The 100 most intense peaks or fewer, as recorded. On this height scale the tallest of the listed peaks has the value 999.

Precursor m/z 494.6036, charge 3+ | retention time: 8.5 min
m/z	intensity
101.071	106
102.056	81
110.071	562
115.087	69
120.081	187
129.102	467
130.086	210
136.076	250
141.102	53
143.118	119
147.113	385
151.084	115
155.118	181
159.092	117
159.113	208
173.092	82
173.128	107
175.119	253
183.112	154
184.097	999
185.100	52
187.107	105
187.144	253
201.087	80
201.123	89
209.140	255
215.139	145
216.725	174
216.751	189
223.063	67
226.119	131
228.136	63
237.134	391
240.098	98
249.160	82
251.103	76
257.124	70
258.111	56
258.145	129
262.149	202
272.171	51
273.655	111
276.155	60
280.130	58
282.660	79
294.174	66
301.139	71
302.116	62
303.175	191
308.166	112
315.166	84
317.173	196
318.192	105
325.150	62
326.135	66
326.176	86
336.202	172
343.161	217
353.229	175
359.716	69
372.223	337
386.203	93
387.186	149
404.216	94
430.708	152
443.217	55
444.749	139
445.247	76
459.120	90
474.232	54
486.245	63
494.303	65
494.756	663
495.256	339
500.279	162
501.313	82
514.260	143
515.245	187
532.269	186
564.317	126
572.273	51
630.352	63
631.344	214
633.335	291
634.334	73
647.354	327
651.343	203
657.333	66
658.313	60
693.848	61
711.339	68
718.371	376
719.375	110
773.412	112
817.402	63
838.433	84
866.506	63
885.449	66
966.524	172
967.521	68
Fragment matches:
mz,ion
101.071,imm. Q
102.056,imm. E
110.071,imm. H
129.102,y1-H2O
130.086,y1-NH3
147.113,y1
209.140,a2
237.134,b2
258.145,y2-H2O
273.655,b4-H2O^2+
276.155,y2
282.660,b4^2+
315.166,SVQ internal
317.173,b5-H2O^2+
318.192,b3-H2O
326.176,b5^2+
336.202,b3
386.203,y3-H2O
387.186,y3-NH3
404.216,y3
514.260,y4-H2O
515.245,y4-NH3
532.269,y4
564.317,b4
631.344,y5
633.335,b5-H2O
634.334,b5-H2O isotope
651.343,b5
718.371,y6
719.375,y6 isotope
Assignment: HVVK[Succinyl]SISVQQEK (0.99)
Theoretical neutral mass: 1480.7886 Da; Precursor mass error: +0.3 ppm; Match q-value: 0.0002; Protein match: ATP synthase peripheral stalk subunit b, mitochondrial (Atp5pb, Q9CQQ7); Location: 222-233; Protein's organism: Mus musculus; Precursor neutral mass: 1480.789 Da; Order taken from the database: H1-V2

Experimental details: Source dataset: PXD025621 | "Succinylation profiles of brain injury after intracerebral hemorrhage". Organism: Mus musculus. Sample details: strain: C57BL/6; material: brain tissue; treatment: sham (saline injection); time: 3 days after surgery; extract: succinyllysine-enriched peptides. Enzyme: trypsin. Peptides were fragmented with HCD and the spectra were recorded on Q Exactive HF.